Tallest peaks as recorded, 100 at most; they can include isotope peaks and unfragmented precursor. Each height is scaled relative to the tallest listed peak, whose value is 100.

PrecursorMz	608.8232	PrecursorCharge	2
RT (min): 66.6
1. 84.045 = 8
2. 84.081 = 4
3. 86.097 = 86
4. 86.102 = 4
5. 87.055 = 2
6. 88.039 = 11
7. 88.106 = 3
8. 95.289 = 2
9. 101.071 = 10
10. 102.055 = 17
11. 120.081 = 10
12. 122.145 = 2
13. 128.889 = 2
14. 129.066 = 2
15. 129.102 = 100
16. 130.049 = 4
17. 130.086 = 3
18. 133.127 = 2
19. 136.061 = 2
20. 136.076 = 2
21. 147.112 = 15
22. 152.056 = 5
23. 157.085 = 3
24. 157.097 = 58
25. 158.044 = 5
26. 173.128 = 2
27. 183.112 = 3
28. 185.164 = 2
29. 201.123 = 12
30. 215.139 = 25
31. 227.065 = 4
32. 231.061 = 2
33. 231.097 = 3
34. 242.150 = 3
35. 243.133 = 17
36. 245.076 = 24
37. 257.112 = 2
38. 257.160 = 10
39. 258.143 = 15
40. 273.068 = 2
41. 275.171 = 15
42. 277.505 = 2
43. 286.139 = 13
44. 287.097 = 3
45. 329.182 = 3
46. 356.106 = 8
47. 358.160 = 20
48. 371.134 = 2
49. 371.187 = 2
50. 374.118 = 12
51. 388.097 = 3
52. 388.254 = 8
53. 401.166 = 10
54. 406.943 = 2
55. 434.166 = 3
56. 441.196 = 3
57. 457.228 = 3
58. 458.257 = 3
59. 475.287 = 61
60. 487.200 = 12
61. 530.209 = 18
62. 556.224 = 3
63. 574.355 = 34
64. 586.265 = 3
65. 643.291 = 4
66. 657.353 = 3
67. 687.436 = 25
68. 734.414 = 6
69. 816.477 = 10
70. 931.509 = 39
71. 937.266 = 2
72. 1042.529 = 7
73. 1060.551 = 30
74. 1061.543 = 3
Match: (+43.01)-LEDELVSLQK
Match probability: 99%
Also possible: -
Molecular formula: C52H89N13O20 | Calculated mass: 1215.6347 Da | Precursor error: -2.3 ppm | Explained intensity: 88% | Measured neutral mass: 1215.632 Da | Residues whose order the peaks leave open: none
Explained peaks: y1 147.112; y2 275.171; y3 388.254; y4 475.287; y5 574.355; y6 687.436; y7 816.477; y8 931.509; y9 1060.551; b1 157.097; b2 286.139; b3 401.166; b4 530.209; b5 643.291; y1-NH3 130.086; y2-H2O 257.160; y4-NH3 458.257; y9-H2O 1042.529; a1 129.102; a2 258.143; internal SL-CO 173.128; internal SL-H2O 183.112; internal SL 201.123; internal EL-CO 215.139; internal ED-H2O 227.065; internal LQ 242.150; internal EL 243.133; internal ED 245.076; internal SLQ 329.182; internal EDE-H2O 356.106; internal DEL 358.160; internal EDE 374.118; internal DELV 457.228; internal EDEL 487.200; immonium E-H2O 84.045; immonium K-NH3 84.081; immonium L/I 86.097; immonium D 88.039; immonium Q 101.071; immonium E 102.055

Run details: Source species: Homo sapiens. Conditions of this sample: strain: HCA2-hTert; material: primary fibroblasts; genotype: wild type; treatment: heavy SILAC labeling (13C6 Arg, 13C6 Lys); time: 4 days of labeling; medium: SILAC MEM with 15% dialyzed FBS; setting: confluent quiescent culture; fraction: 2. Fragmentation = HCD.